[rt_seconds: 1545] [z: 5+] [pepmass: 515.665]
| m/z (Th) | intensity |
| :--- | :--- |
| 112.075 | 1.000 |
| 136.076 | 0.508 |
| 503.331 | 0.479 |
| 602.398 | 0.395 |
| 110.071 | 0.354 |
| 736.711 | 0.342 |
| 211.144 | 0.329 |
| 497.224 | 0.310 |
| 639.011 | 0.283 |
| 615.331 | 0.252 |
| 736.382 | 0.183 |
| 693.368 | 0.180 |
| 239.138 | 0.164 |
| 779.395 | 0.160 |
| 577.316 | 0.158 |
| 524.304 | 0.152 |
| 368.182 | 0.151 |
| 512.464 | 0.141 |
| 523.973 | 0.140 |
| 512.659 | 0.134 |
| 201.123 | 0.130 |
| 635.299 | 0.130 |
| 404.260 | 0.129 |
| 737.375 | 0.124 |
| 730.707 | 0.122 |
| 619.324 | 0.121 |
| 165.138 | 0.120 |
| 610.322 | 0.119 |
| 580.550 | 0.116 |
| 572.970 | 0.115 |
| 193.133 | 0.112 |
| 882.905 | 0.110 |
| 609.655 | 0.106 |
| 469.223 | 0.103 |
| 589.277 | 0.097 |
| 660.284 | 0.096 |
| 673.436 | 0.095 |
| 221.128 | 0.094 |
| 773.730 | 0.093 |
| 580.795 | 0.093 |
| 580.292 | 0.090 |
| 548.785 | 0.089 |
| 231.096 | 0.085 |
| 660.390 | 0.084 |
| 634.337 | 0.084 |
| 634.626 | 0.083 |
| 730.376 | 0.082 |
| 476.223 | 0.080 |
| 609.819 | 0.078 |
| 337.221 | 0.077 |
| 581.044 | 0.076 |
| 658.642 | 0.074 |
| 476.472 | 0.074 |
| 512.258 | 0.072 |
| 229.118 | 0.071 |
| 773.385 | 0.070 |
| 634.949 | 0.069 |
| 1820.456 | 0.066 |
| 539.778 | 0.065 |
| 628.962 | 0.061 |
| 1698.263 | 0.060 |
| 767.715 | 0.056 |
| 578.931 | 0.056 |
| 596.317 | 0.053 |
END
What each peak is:
Imm-H	110.071
a1	112.075
Imm-Y	136.076
internal VT	201.123
a2	211.144
b2-H2O	221.128
internal VE	229.118
b2	239.138
y6++	337.221
b3	368.182
y3	404.260
b4	497.224
y4	503.331
precursor-NH3^5	512.258
y14+++	523.973
y14+++ iso1	524.304
y15+++	577.316
y5	602.398
y16+++	615.331
b16+++	634.626
y17+++	639.011
b5	660.284
y12++	660.390
y6	673.436
y18+++	693.368
y19+++	736.382
y19+++ iso1	736.711
y20+++	779.395
b15++	882.905
Suggested sequence: (ac)-PVEEYANC(cam)HLARAPNHAVVTRK
Confidence: almost certain
Modified residues: acetylation on the N-terminus and carbamidomethylation on C8; Formula: C111H176N36O33S; Monoisotopic mass: 2573.2921 Da; Bond coverage: 13 of 21; Organism: Homo sapiens; Order taken from the database: P1-V2, H9-L10, A11-N15, T20-K22

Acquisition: Taxonomy: Homo sapiens. Digested with trypsin. Acquired with HCD fragmentation.